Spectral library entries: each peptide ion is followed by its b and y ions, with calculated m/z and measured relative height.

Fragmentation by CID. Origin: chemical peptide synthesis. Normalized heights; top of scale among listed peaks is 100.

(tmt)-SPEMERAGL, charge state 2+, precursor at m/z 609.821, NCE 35
189.123,2 y2
260.160,2 y3
317.202,43 b1
416.262,28 y4
451.724,3 y8++
480.245,41 b6++
515.763,12 b7++
543.298,48 b3
544.274,29 b8++
545.304,5 y5
674.338,25 b4
676.345,40 y6
803.381,39 b5
805.387,5 y7
902.440,100 y8

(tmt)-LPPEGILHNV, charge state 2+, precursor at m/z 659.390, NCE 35
232.129,1 y2
343.254,16 b1
369.188,14 y3
482.272,6 y4
543.829,37 b8++
600.851,100 b9++
652.378,4 y6
666.402,3 b4
723.424,5 b5
836.508,20 b6
878.473,1 y8
949.592,53 b7
975.526,27 y9
1086.651,4 b8

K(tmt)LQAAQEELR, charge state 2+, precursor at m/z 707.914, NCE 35
288.203,53 y2
371.245,3 b5++
373.196,1 y6++
417.246,27 y3
435.274,3 b6++
471.349,29 b2
472.743,7 y8++
499.795,15 b7++
529.285,5 y9++
546.288,8 y4
564.317,11 b8++
599.408,28 b3
620.859,5 b9++
670.445,31 b4
674.347,15 y5
741.482,36 b5
745.384,19 y6
816.421,16 y7
869.541,31 b6
944.480,23 y8
998.583,41 b7
1057.564,5 y9
1127.626,100 b8
1240.710,36 b9

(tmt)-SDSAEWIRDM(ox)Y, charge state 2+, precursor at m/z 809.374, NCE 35
317.202,3 b1
329.117,2 y2
432.229,44 b2
444.144,2 y3
514.729,1 y7++
519.261,7 b3
587.806,11 b8++
590.298,7 b4
593.763,3 y9++
600.245,7 y4
645.320,76 b9++
713.329,4 y5
719.341,100 b5
899.408,15 y6
905.420,11 b6
1018.504,12 b7
1028.451,4 y7
1099.488,3 y8
1186.520,28 y9
1289.632,2 b9
1301.547,5 y10